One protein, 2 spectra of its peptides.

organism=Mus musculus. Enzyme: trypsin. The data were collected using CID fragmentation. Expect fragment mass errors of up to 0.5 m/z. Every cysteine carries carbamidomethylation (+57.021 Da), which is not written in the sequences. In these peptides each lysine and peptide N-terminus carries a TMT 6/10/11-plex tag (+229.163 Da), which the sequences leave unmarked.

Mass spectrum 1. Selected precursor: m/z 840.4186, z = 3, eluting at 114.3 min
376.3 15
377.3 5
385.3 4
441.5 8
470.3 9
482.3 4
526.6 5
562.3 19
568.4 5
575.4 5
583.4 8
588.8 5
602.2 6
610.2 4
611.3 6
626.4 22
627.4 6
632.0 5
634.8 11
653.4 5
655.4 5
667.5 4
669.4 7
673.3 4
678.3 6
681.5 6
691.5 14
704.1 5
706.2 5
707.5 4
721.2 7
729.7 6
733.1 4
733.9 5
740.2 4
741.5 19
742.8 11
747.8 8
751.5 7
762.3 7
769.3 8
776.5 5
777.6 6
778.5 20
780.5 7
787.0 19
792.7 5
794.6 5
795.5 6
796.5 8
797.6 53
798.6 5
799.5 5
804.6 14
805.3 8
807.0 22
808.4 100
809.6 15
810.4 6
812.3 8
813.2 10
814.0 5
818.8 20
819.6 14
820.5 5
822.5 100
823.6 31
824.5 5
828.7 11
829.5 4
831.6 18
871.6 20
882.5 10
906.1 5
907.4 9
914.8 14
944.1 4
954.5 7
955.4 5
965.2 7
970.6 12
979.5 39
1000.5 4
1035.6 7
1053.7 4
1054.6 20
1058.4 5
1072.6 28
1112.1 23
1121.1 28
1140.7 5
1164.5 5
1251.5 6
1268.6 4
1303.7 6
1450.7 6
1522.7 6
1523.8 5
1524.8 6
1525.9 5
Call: ESHWIGLTDSEQESEWK, 99%
Fragment annotation: y1 = 376.3, y2 = 562.3, y3 = 691.5, y4 = 778.5, y5 = 907.4, y6 = 1035.6, y7 = 1164.5, y8 = 1251.5, y8(2+) = 626.4, b3 = 583.4, b4 = 769.3, b5 = 882.5, b6(2+) = 470.3, b9 = 1268.6, b9(2+) = 634.8, b11(2+) = 742.8, b12(2+) = 807.0, b13(2+) = 871.6, b14(2+) = 914.8, b15(2+) = 979.5, b16(2+) = 1072.6, b15-H2O(2+) = 970.6, y1 13C = 377.3

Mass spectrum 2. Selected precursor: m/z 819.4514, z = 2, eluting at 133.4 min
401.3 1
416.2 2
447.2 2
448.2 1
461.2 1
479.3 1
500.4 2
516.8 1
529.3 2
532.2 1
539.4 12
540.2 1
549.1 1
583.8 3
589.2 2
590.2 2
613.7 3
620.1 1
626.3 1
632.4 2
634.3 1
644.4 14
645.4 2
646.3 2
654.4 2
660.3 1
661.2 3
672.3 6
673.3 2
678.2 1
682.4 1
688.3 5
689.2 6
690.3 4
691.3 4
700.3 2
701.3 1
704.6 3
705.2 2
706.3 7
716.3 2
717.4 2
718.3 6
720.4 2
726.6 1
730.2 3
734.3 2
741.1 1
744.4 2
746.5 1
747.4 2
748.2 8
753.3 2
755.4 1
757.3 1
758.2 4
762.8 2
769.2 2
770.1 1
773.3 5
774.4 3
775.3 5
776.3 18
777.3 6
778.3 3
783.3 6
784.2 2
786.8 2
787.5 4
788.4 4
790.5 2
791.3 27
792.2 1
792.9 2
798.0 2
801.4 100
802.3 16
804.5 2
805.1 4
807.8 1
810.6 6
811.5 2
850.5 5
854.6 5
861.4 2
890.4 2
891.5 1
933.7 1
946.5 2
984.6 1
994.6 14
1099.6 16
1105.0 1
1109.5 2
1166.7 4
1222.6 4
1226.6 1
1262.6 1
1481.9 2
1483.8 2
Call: WLDGSPVDYK, 99%
Fragment annotation: y2 = 539.4, y5 = 850.5, y7 = 994.6, y9 = 1222.6, b2 = 529.3, b3 = 644.4, b5 = 788.4, b8 = 1099.6, precursor-H2O(2+) = 810.6, y2 13C = 540.2, b3 13C = 645.4

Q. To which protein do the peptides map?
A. Collectin-12 (Colec12, Q8K4Q8).

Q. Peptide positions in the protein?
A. ESHWIGLTDSEQESEWK (662-678), WLDGSPVDYK (679-688).

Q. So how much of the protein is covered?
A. They account for 27 of the protein's 742 residues (4%).